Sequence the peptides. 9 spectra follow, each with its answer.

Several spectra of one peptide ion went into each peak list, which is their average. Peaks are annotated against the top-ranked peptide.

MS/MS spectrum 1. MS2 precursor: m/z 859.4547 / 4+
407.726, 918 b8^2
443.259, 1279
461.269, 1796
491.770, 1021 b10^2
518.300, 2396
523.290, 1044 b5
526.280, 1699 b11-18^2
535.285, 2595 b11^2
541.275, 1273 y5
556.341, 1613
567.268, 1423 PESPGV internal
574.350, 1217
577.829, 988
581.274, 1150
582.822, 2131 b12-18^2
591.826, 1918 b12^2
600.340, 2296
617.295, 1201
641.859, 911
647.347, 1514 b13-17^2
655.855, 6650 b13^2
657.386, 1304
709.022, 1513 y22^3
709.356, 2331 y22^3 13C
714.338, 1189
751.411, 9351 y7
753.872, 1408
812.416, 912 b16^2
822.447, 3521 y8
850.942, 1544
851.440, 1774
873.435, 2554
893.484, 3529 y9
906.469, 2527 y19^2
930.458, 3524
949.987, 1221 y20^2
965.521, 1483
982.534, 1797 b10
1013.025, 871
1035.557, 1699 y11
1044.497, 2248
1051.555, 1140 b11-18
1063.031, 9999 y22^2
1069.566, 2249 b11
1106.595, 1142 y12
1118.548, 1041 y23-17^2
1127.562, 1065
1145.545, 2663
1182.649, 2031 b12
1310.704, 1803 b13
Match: APTPRPPPPASLQPESPGVFFSAAAAAAPLGTAHR (90%)

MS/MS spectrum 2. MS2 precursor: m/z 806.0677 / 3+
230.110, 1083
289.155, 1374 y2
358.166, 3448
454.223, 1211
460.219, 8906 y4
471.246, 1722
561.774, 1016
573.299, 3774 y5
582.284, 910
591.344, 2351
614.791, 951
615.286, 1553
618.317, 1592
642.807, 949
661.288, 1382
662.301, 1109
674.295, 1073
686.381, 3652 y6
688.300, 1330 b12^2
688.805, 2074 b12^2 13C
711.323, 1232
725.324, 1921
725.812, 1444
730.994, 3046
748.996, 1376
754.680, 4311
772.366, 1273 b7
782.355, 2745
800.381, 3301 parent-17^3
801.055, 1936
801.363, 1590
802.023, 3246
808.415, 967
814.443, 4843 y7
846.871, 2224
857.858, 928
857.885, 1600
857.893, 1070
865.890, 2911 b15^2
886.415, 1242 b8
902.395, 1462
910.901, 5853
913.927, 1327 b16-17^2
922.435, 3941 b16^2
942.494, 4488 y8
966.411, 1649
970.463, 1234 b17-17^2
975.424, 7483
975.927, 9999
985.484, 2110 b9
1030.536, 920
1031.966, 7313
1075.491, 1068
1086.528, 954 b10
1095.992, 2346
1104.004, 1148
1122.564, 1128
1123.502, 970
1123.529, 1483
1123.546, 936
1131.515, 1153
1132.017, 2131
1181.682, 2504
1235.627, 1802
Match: DTADKQINVTC(cam)EVQQLLGNNR (99%)

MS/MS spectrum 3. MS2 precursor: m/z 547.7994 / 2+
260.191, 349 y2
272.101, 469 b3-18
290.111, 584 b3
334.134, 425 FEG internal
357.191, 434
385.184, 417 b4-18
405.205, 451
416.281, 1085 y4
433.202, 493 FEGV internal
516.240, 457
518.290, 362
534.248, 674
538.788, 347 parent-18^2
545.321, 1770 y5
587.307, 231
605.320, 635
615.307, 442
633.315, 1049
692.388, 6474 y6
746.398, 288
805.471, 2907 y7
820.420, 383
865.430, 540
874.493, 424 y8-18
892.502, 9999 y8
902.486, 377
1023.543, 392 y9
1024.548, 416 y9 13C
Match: AMSLFEGVIK (99%)

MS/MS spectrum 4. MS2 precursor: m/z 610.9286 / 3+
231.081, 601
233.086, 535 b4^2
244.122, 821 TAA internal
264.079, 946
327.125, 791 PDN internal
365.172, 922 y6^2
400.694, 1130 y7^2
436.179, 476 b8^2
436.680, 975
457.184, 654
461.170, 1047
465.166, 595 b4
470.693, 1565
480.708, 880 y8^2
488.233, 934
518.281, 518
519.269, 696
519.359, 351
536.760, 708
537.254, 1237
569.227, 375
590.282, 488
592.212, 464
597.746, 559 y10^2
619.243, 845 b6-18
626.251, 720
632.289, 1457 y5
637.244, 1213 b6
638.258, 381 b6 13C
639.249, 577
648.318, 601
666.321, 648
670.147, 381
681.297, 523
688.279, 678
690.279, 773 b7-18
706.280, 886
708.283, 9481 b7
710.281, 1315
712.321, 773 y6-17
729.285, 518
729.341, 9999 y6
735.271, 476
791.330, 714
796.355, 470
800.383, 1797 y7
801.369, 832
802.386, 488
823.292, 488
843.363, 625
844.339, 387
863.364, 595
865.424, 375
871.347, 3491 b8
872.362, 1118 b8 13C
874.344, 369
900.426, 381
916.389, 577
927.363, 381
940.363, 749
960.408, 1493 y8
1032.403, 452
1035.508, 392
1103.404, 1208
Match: DHPDTAAYC(cam)APDNLDR (90%)

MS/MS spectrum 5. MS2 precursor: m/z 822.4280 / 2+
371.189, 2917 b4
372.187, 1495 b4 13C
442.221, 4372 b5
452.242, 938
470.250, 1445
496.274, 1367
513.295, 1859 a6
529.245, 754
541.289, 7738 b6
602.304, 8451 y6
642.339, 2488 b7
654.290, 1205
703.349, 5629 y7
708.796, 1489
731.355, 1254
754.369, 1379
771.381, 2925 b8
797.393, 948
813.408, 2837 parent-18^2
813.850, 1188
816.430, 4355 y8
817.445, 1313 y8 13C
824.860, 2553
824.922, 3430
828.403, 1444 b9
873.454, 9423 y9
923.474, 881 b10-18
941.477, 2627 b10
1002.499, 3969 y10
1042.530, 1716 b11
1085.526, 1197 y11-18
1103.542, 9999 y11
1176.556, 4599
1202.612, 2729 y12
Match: ALADAVTEGLTPSEAAK (99%)

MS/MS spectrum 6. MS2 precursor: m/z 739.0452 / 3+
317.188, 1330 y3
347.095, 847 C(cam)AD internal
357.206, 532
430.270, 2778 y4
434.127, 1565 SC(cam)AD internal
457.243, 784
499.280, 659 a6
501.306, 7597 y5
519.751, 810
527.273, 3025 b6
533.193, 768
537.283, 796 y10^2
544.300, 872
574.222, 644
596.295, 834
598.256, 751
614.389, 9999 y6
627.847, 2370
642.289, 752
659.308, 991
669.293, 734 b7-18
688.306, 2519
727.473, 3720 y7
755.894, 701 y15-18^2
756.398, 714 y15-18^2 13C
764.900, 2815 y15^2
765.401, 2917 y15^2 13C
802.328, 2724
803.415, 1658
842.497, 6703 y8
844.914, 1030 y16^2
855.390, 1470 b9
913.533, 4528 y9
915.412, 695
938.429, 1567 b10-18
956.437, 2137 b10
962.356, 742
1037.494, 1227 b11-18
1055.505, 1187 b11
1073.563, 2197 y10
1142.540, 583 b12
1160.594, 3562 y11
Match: AALEAAC(cam)PATVSC(cam)ADILALAAR (99%)

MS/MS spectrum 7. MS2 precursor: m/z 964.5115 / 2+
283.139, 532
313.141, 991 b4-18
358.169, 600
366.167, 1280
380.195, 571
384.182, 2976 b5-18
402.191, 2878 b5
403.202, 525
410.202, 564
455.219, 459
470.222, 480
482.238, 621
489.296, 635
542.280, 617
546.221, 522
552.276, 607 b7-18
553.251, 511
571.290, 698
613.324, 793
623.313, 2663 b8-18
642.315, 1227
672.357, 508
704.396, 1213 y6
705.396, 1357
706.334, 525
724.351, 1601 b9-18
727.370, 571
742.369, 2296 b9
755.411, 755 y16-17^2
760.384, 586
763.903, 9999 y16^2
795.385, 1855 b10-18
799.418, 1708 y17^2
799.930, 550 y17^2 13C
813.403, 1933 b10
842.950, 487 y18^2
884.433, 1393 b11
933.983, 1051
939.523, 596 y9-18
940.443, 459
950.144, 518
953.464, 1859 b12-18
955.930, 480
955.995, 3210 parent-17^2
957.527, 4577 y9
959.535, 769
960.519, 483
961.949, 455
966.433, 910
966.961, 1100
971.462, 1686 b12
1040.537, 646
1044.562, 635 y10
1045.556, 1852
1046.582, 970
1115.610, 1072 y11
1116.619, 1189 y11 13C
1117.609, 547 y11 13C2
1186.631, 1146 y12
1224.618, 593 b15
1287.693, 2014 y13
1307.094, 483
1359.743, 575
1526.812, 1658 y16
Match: ATASAPAATAASPGVVDVLMK (90%)

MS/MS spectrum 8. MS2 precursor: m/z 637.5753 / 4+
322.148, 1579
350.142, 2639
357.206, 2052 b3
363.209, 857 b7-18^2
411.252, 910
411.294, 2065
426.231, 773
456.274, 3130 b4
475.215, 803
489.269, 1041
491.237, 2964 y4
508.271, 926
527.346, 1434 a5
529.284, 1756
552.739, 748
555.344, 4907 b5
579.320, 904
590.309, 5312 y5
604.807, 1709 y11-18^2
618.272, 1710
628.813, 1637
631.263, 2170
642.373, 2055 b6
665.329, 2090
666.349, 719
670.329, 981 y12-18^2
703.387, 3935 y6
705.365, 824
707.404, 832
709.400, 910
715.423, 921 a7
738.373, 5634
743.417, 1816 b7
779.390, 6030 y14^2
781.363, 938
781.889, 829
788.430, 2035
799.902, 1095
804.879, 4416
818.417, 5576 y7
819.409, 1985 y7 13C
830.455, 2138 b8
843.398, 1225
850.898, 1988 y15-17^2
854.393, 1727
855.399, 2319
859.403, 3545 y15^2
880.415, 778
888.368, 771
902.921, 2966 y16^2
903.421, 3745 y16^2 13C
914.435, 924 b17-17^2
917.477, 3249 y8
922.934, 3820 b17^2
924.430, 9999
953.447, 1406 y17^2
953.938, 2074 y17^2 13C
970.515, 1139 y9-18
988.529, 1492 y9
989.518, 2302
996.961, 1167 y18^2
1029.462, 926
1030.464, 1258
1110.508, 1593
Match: DKLVVSTSC(cam)SLMHTAVDLVNETK (99%)

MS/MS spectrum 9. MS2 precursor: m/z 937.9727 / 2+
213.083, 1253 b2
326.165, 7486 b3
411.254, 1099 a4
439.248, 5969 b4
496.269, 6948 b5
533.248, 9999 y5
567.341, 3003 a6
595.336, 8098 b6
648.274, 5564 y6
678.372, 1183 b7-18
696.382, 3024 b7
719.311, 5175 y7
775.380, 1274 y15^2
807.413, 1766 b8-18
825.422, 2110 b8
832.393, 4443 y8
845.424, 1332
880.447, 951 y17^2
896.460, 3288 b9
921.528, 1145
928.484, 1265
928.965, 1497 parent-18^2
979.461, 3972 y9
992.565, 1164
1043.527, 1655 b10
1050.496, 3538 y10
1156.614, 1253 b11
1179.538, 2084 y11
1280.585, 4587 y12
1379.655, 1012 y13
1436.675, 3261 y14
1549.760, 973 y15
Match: DPILGVTEAFLADPSSDK (99%)

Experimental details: The origin of the sample is Zea mays. The fragments were produced by CID.